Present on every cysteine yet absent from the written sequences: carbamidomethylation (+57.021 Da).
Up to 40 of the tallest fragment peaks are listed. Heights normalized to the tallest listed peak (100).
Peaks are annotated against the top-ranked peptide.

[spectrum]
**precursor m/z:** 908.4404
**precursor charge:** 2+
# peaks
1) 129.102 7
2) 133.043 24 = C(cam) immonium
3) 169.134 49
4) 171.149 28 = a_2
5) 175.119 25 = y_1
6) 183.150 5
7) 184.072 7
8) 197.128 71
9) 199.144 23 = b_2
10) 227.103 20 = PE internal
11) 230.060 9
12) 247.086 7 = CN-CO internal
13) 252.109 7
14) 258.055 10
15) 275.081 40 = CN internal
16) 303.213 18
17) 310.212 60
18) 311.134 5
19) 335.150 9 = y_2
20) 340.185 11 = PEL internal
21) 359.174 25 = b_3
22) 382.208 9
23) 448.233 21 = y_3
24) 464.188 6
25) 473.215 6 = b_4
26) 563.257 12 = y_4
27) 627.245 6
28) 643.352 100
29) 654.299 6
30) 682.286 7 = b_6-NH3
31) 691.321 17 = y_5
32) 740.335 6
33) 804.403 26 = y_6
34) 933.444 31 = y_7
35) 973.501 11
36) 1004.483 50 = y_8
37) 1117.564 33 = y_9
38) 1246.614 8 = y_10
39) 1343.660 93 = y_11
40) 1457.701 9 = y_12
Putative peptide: VVCNPELAEIQDICR
Reliability: 0.99
Next best: none
Theoretical neutral mass: 1814.8655 Da; Precursor mass error: +0.4 ppm; Cleavages seen: 13 of 14; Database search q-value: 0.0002; Neutral mass: 1814.866 Da; Order not shown by the fragments: none

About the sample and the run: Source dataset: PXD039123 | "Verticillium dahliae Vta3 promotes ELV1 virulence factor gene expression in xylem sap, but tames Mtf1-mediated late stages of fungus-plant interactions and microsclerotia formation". Sample species: Verticillium dahliae JR2. Recorded for this sample: strain: JR2; material: mycelium; medium: potato dextrose medium; time: 5 days growth; extract: GFP-Trap pull-down eluate. Digestion: trypsin. Acquired on Q Exactive HF. Multiply charged fragments may be listed at their singly charged m/z, since the data were charge-deconvoluted.